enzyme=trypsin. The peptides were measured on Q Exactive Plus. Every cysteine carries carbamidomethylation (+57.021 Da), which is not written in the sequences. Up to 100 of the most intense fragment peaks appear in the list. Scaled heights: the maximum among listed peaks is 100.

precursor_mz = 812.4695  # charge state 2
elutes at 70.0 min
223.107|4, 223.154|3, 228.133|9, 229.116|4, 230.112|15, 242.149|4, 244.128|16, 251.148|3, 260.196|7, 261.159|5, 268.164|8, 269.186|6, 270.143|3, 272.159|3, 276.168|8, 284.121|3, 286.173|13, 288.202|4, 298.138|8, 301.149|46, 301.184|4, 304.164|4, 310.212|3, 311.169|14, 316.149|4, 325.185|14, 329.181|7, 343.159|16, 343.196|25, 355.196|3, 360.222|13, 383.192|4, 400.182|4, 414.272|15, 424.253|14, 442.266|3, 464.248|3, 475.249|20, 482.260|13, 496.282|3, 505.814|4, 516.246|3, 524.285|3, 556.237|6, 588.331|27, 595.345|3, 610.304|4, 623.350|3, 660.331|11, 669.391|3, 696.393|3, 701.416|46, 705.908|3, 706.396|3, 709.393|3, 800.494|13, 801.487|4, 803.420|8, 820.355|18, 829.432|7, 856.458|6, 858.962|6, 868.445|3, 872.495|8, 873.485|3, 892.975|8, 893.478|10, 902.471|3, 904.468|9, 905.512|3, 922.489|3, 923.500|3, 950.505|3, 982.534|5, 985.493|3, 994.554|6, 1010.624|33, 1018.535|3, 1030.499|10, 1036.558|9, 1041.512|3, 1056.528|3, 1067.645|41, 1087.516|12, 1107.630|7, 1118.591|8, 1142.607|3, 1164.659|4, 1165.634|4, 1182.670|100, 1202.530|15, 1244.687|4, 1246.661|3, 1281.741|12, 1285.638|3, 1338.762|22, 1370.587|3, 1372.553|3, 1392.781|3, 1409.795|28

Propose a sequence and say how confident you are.
TIAGVN(deam)GPLVILDNVK [0.99]

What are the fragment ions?
- 228.133: int AGV
- 229.116: int LD
- 242.149: int IAG
- 268.164: b3-H2O+
- 286.173: b3+
- 310.212: int PLV
- 325.185: b4-H2O+
- 343.159: int LDN
- 343.196: b4+
- 360.222: y3+
- 383.192: int N(deam)GPL
- 414.272: a5+
- 424.253: b5-H2O+
- 442.266: b5+
- 475.249: y4+
- 505.814: y9++
- 588.331: y5+
- 696.393: y14-H2O++
- 701.416: y6+
- 800.494: y7+
- 905.512: b10-H2O+
- 1010.624: y9+
- 1067.645: y10+
- 1164.659: y11-H2O+
- 1165.634: y11-NH3+
- 1182.670: y11+
- 1281.741: y12+
- 1338.762: y13+
- 1392.781: y14-NH3+
- 1409.795: y14+

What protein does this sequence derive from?
Vacuolar proton pump subunit B (PHATRDRAFT_24978, B7FQQ8), residues 35 to 50.